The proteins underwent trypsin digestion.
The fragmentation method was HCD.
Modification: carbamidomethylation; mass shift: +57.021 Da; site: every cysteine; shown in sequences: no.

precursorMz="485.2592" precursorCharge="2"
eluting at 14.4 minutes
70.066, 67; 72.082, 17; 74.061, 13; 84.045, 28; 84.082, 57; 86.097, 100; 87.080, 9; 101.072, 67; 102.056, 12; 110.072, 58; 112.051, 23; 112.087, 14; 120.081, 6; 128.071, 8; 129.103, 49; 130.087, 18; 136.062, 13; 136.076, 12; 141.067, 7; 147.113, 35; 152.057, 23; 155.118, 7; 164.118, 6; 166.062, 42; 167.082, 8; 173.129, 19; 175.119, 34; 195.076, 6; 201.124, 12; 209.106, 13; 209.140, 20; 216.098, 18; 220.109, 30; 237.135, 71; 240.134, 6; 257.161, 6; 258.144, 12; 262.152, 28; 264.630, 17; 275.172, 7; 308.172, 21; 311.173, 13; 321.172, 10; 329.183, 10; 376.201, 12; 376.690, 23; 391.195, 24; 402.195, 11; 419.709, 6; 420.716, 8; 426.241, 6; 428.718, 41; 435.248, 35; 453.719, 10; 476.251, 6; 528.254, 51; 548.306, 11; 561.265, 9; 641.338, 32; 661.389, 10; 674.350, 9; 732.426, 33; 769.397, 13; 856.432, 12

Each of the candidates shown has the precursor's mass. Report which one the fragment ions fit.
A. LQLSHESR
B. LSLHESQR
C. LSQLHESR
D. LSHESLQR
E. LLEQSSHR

Option C.

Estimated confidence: 99%
Annotation: immonium E-H2O (84.045) | immonium L/I (86.097) | immonium Q (101.072) | immonium E (102.056) | immonium H (110.072) | immonium R-NH3 (112.087) | a_2 (173.129) | y_1 (175.119) | b_2 (201.124) | y_2 (262.152) | y_4 2+ (264.630) | b_3-H2O (311.173) | y_5 2+ (321.172) | b_3 (329.183) | y_6-H2O 2+ (376.201) | y_6-NH3 2+ (376.690) | y_3 (391.195) | y_7-H2O 2+ (419.709) | y_7 2+ (428.718) | parent-H2O 2+ (476.251) | y_4 (528.254) | y_5 (641.338) | y_6 (769.397) | y_7 (856.432)